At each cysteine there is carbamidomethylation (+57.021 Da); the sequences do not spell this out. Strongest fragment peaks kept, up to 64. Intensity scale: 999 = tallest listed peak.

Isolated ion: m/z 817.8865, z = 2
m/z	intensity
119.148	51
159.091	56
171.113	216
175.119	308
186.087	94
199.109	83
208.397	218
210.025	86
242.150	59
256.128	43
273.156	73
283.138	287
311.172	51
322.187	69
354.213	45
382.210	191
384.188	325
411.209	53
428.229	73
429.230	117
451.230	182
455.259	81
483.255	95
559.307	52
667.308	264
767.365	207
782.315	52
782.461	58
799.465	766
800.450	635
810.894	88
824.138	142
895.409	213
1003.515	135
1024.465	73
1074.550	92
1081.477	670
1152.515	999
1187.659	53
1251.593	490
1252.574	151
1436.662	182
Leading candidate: TPGQVAGELDTDEFR
Estimated confidence: 0.99
Modified residues: none
Molecular formula: C69H107N19O27
Calculated monoisotopic mass: 1633.7584 Da
Mass error: +0.0 ppm
Intensity explained: 62%
Cleavages seen: 12 of 14
Protein: DNA topoisomerase 1 (topA, A0A9R0P769)
Observed mass: 1633.758 Da
Annotation: [(1152.515, "y10"), (1081.477, "y9"), (1251.593, "y11"), (384.188, "b4"), (175.119, "y1"), (283.138, "internal PGQ"), (667.308, "y5"), (171.113, "a2"), (895.409, "y7"), (767.365, "y14^2"), (382.210, "internal PGQV"), (1436.662, "y13"), (451.230, "y3"), (483.255, "b5"), (186.087, "internal GQ"), (199.109, "b2"), (455.259, "a5"), (1024.465, "y8"), (322.187, "y2"), (256.128, "b3")]

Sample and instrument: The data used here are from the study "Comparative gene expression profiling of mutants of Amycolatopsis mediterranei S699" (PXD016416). The sample analysed here came from Amycolatopsis mediterranei S699. Cells lysed in SDS/DTT buffer with heat-freeze cycles and bead beating, acetone/TCA precipitation, trypsin digestion (in-solution or in-gel), nanoLC C18 reversed-phase with data-dependent MS/MS on an Orbitrap. Conditions of this sample: material: cells. Protease: trypsin. Analysis was carried out on Q Exactive.